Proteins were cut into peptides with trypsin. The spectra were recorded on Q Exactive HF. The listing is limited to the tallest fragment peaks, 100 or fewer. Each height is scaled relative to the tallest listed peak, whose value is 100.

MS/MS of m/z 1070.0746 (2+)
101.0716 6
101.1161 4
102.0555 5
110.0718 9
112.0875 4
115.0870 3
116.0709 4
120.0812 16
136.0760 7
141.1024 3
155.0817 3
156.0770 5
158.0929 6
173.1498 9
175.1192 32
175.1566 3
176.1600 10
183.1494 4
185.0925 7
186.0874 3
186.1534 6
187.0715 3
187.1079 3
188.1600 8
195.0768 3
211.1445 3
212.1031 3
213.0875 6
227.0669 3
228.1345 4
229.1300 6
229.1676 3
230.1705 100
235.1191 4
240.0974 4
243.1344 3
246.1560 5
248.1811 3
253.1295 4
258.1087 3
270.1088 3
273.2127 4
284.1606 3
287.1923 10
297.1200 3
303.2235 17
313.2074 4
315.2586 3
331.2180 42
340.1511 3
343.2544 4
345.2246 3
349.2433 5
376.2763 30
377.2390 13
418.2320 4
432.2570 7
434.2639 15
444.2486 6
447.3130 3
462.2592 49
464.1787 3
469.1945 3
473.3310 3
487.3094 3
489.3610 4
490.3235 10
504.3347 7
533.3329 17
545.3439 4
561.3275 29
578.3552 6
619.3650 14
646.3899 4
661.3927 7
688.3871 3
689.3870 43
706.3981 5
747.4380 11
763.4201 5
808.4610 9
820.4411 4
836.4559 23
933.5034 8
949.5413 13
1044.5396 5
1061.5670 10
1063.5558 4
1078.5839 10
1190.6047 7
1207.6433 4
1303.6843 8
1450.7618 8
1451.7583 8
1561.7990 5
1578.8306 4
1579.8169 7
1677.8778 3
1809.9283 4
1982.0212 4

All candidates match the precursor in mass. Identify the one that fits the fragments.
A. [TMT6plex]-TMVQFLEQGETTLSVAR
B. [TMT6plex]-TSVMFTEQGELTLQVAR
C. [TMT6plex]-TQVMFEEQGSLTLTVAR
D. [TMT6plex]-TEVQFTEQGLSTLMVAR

Answer A: [TMT6plex]-TMVQFLEQGETTLSVAR. Matched b and y ions by option: 20 for A, 4 for B, 8 for C and 4 for D.

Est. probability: 99%
Marked peaks: Q immonium (101.0716), E immonium (102.0555), R-17 immonium (112.0875), F immonium (120.0812), y1-17 (158.0929), y1 (175.1192), int. QG (186.0874), int. GE (187.0715), int. SV (187.1079), int. VQ (228.1345), y2-17 (229.1300), tag ion (230.1705), int. EQ-18 (240.0974), int. LE (243.1344), y2 (246.1560), int. EQ (258.1087), a1 (303.2235), b1 (331.2180), y3 (345.2246), y4 (432.2570), a2 (434.2639), b2-18 (444.2486), b2 (462.2592), a3 (533.3329), y5 (545.3439), b3 (561.3275), y6 (646.3899), a4 (661.3927), b4 (689.3870), y7 (747.4380), a5 (808.4610), b5 (836.4559), y9 (933.5034), b6 (949.5413), y10-17 (1044.5396), y10 (1061.5670), b7 (1078.5839), y11 (1190.6047), y12 (1303.6843), y13 (1450.7618), y13 13C (1451.7583), y14-17 (1561.7990), y15 (1677.8778)